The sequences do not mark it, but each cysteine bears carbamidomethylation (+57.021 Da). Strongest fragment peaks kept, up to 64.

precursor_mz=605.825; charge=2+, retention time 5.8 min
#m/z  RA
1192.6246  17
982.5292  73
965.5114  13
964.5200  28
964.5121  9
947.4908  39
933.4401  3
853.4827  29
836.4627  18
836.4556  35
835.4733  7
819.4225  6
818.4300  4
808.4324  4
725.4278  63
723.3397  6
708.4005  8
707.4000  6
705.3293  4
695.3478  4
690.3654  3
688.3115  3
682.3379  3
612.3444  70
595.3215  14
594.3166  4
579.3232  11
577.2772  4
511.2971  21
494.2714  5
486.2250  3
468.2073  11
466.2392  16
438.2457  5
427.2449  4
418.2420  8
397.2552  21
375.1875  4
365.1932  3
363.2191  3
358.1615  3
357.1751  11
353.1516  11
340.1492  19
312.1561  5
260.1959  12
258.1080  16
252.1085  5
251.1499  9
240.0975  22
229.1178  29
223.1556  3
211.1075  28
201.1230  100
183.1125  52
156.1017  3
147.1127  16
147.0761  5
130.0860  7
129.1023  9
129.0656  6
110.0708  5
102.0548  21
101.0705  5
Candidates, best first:
  EVEQLTNHLK	99%
Elemental formula: C52H87N15O18
Calculated monoisotopic mass: 1209.6354 Da
Explained intensity: 75%
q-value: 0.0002
Marked peaks: immonium Q 101.0705 | a1 102.0548 | immonium H 110.0708 | y1-H2O 129.1023 | y1-NH3 130.0860 | y1 147.1127 | a2 201.1230 | b2-H2O 211.1075 | internal-HL-CO 223.1556 | b2 229.1178 | internal-EQ-H2O 240.0975 | internal-HL 251.1499 | internal-NH 252.1085 | internal-EQ 258.1080 | y2 260.1959 | b3-H2O 340.1492 | internal-VEQ 357.1751 | b3 358.1615 | y6(2+) 363.2191 | internal-NHL 365.1932 | y3 397.2552 | y7-H2O(2+) 418.2420 | y7(2+) 427.2449 | internal-LTNH 466.2392 | b4-H2O 468.2073 | y4-NH3 494.2714 | y4 511.2971 | y5-NH3 595.3215 | y5 612.3444 | b6-H2O 682.3379 | y6-NH3 708.4005 | y6 725.4278 | y7-H2O 835.4733 | y7-NH3 836.4627 | y7 853.4827 | b8-H2O 933.4401 | y8-H2O 964.5200 | y8-NH3 965.5114 | y8 982.5292

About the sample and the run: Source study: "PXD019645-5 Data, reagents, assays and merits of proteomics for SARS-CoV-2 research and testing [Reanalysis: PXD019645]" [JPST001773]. The proteins underwent trypsin digestion. Instrument for these spectra: Orbitrap Fusion Lumos.